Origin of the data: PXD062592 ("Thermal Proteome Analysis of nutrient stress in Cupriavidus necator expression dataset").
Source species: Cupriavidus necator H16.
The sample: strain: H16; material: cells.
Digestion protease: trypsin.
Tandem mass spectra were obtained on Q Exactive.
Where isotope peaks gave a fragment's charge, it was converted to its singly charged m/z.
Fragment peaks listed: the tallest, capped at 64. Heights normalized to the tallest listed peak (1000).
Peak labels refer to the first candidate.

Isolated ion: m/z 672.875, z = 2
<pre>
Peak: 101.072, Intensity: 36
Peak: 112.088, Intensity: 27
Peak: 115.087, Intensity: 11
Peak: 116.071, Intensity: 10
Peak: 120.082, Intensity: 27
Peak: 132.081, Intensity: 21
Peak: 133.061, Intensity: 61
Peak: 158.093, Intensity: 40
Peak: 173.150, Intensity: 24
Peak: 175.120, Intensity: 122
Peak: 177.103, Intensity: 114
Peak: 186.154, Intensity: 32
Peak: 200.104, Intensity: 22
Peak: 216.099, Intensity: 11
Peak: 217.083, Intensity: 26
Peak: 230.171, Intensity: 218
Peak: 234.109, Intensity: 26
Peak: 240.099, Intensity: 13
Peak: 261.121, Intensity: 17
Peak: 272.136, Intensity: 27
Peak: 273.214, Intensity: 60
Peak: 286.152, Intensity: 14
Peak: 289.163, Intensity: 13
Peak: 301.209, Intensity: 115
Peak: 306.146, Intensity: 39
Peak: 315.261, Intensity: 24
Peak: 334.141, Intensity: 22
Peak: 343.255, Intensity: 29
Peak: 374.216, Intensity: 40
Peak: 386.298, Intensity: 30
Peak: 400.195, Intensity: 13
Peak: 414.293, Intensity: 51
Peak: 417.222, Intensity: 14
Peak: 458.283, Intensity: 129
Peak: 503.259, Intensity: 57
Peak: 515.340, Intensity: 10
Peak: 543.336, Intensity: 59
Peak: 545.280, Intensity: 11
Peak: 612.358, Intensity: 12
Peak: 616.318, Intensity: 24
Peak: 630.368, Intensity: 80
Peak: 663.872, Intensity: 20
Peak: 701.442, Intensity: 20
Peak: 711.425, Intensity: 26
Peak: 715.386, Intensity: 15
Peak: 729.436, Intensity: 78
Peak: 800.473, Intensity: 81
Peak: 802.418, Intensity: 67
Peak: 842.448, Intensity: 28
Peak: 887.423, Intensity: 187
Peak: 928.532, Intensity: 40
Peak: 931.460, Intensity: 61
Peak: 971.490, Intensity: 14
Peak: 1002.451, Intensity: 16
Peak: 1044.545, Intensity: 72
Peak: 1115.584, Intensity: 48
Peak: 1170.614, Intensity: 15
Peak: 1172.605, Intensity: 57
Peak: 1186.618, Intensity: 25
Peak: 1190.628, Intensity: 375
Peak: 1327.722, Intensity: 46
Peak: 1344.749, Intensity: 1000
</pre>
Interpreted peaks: parent = 1344.75, whole tag = 230.17, y(1) = 175.12, b(1) = 301.21, b(6) = 800.47, b(4) = 630.37, b(5) = 729.44, y(9) = 1044.55, y(7) = 802.42, y(8) = 931.46, a(1) = 273.21, b(3) = 543.34, b(2) = 414.29, y(1)-NH3 = 158.09, b(7) = 928.53, imm(Q) = 101.07, a(2) = 386.30, y(2)-NH3 = 272.14, imm(R-NH3) = 112.09, b(5)-H2O = 711.43, y(5) = 616.32, parent-H2O(2+) = 663.87, a(5) = 701.44, y(6) = 715.39, y(3) = 417.22, y(2) = 289.16, y(3)-NH3 = 400.20, b(4)-H2O = 612.36, y(4) = 545.28, a(3) = 515.34
Peptide: (+229.16)-AIESVAQQNR (confidence 99%)
Modifications: a TMT 6/10/11-plex tag on the N-terminus; Formula: C53[13C]4H98N17[15N]O19; Theoretical neutral mass: 1343.7360 Da; Cleavages seen: 9 of 9; Protein: Chaperone SurA (surA, Q0KEA9); Protein positions: 153-162; Residues whose order the peaks leave open: none